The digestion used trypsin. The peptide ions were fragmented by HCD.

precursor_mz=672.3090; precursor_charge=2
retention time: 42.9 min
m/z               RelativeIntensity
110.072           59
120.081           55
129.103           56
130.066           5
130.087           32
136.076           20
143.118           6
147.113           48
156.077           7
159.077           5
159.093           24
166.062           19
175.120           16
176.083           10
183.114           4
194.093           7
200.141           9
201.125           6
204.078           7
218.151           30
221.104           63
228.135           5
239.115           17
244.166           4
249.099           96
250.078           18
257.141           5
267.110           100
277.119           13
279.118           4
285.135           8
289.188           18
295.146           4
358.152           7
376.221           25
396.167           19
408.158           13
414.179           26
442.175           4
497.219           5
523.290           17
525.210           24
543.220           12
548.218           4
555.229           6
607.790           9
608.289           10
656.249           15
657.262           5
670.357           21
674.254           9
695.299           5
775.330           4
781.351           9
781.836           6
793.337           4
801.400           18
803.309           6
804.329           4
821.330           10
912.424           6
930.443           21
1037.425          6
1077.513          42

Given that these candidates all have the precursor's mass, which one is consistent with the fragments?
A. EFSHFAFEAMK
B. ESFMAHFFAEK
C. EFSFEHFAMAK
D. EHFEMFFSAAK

EHFEMFFSAAK, candidate D.

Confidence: almost certain
Fragment assignments: 110.072 immonium H | 120.081 immonium F | 129.103 y1-H2O | 130.087 y1-NH3 | 147.113 y1 | 159.077 int. SA | 200.141 y2-H2O | 201.125 y2-NH3 | 218.151 y2 | 239.115 a2 | 249.099 b2-H2O | 257.141 int. HF-CO | 267.110 b2 | 277.119 int. FE | 279.118 int. MF | 285.135 int. HF | 289.188 y3 | 295.146 int. FF | 376.221 y4 | 396.167 b3-H2O | 408.158 int. FEM | 414.179 b3 | 523.290 y5 | 525.210 b4-H2O | 543.220 b4 | 555.229 int. FEMF | 607.790 y10++ | 608.289 y10++ 13C | 656.249 b5-H2O | 670.357 y6 | 793.337 a6 | 801.400 y7 | 821.330 b6 | 912.424 y8-H2O | 930.443 y8 | 1037.425 b8-H2O | 1077.513 y9